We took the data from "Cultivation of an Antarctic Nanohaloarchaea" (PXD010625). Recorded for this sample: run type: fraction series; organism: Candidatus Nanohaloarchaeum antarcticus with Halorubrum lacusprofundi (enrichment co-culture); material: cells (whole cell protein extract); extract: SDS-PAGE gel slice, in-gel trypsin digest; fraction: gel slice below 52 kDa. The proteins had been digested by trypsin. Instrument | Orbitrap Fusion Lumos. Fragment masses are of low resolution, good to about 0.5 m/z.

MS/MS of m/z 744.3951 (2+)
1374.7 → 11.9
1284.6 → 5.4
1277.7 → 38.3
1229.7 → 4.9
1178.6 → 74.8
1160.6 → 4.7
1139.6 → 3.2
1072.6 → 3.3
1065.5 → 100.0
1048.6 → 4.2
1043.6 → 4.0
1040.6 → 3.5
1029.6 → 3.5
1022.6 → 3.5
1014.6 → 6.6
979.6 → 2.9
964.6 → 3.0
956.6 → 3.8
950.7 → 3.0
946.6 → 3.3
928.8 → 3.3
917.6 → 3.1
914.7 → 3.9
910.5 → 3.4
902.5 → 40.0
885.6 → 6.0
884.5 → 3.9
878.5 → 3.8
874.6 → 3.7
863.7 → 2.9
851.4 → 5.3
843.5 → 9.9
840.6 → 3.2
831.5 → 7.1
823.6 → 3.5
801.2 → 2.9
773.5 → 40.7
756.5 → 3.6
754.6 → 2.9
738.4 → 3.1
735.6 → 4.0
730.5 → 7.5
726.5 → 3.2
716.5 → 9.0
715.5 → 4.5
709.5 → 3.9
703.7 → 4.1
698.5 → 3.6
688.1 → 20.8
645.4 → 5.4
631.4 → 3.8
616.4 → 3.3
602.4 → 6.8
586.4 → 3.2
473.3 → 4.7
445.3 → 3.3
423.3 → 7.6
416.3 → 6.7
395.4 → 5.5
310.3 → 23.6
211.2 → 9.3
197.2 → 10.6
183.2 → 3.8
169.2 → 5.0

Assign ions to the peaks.
| m/z | ion |
|---|---|
| 416.3 | y3 |
| 645.4 | y5 |
| 716.5 | y6 |
| 773.5 | y7 |
| 902.5 | y8 |
| 1065.5 | y9 |
| 1178.6 | y10 |
| 1277.7 | y11 |
| 1374.7 | y12 |
| 688.1 | y12++ |
| 211.2 | b2 |
| 310.3 | b3 |
| 423.3 | b4 |
| 586.4 | b5 |
| 715.5 | b6 |
| 843.5 | b8 |
| 1072.6 | b10 |
| 884.5 | y8-H2O |
| 1048.6 | y9-NH3 |
| 1160.6 | y10-H2O |
| 754.6 | b7-H2O |
| 183.2 | a2 |
| 395.4 | a4 |
| 735.6 | prec-H2O++ |

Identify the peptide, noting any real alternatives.
IPVIYEGANDIQR (confidence 0.99)

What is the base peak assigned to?
The ion observed at m/z 1065.5 is y9. It represents the last 9 residues (YEGANDIQR), charge 1+.